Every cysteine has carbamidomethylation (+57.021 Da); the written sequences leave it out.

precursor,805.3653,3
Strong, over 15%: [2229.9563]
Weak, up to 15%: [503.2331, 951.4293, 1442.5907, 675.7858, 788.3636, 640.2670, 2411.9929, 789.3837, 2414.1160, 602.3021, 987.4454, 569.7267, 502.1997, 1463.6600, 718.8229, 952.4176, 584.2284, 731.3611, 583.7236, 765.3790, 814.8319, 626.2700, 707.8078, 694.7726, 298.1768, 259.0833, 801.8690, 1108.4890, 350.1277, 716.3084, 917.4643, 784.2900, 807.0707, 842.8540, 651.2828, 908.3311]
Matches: {"AIPCYGTTHADYIYGEVPCAR": "90%"}
Modifications: only the fixed ones; Chemical formula: C106H156N28O33S2; Intensity explained: 68%; Residues whose order the peaks leave open: A1-I2, P3-Y12, G15-E16, P18-R21
Explained peaks: 2229.9563 -> y19 | 503.2331 -> y4 | 951.4293 -> y8 | 675.7858 -> b12(2+) | 788.3636 -> y7 | 602.3021 -> y5 | 1463.6600 -> b13

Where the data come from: Protein cleavage by trypsin.